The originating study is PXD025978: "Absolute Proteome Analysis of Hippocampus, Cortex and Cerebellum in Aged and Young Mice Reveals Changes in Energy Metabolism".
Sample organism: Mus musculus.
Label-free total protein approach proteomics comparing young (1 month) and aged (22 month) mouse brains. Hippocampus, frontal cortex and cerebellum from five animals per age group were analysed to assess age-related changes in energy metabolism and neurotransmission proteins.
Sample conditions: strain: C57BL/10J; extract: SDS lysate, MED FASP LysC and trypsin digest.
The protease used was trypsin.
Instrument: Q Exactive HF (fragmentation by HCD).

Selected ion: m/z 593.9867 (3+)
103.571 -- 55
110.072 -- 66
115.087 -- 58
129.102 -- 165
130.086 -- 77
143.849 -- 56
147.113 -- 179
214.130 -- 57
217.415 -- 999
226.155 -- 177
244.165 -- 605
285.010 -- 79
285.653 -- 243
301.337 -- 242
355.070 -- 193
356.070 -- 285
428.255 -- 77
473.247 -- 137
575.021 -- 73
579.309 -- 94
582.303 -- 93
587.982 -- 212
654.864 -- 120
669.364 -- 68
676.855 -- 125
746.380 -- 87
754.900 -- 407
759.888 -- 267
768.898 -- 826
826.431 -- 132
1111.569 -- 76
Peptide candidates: {"GRTASPVNSPARGTPSPK": 0.90}
Modified residues: none | Elemental formula: C74H126N26O25 | Bonds covered: 7 of 17 | Protein's organism: Mus musculus | Precursor neutral mass: 1778.938 Da
Assigned peaks:
129.102,y1-H2O
130.086,y1-NH3
147.113,y1
214.130,b2
226.155,y2-H2O
244.165,y2
285.653,b6++
428.255,y4
473.247,b5
587.982,precursor-H2O+++
669.364,b7
676.855,b14++
759.888,b16-H2O++
768.898,b16++